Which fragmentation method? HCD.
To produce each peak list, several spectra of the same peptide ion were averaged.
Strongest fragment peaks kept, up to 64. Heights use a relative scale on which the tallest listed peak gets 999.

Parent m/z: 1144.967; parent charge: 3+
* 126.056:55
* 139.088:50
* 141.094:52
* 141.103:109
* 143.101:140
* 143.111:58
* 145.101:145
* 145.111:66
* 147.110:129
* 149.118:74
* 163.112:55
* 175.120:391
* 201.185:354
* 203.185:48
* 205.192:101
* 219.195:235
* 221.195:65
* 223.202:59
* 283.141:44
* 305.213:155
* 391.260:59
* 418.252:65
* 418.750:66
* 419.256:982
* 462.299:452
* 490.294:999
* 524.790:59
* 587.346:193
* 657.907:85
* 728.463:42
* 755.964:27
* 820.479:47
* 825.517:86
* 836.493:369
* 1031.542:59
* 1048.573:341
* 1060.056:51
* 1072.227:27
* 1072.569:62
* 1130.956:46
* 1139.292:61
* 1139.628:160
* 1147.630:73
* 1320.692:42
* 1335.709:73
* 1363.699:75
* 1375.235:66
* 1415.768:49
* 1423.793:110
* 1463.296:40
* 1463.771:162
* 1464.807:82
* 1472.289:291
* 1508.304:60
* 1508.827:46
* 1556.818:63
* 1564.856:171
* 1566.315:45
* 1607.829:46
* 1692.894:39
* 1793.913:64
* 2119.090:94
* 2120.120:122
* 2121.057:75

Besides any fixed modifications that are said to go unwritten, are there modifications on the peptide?
Yes, record an iTRAQ 8-plex tag on the N-terminus, an iTRAQ 8-plex tag on K7 and an iTRAQ 8-plex tag on K20.

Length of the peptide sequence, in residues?
23 residues.

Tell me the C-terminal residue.
Arginine, symbol R.

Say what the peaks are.
- y1, 175.120
- y4, 836.493
- y4(2+), 418.750
- y6, 1048.573
- y6(2+), 524.790
- y7, 1147.630
- y9, 1335.709
- y10, 1463.771
- y11, 1564.856
- y12, 1692.894
- y13, 1793.913
- y16, 2119.090
- y16(2+), 1060.056
- y19(2+), 1375.235
- y20(2+), 1423.793
- y21(2+), 1472.289
- b1, 419.256
- b2, 490.294
- b3, 587.346
- b7(2+), 657.907
- b9(2+), 755.964
- b10(2+), 820.479
- y6-NH3, 1031.542
- y21-H2O(2+), 1463.296
- a1, 391.260
- a2, 462.299
- p-NH3(3+), 1139.292
- internal PPTK(itraq8), 728.463
- internal PPPTK(itraq8), 825.517
- cleaved tag, 305.213
- p-NH3(3+) M+1, 1139.628
- y16 M+1, 2120.120

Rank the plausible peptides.
  (itraq8)-NAPPPTK(itraq8)PVETQTQSTVPDK(itraq8)NDR (0.99)

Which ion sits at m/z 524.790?
The ion at m/z 524.790 is y6(2+), corresponding to the last 6 residues (PDKNDR), charge 2+.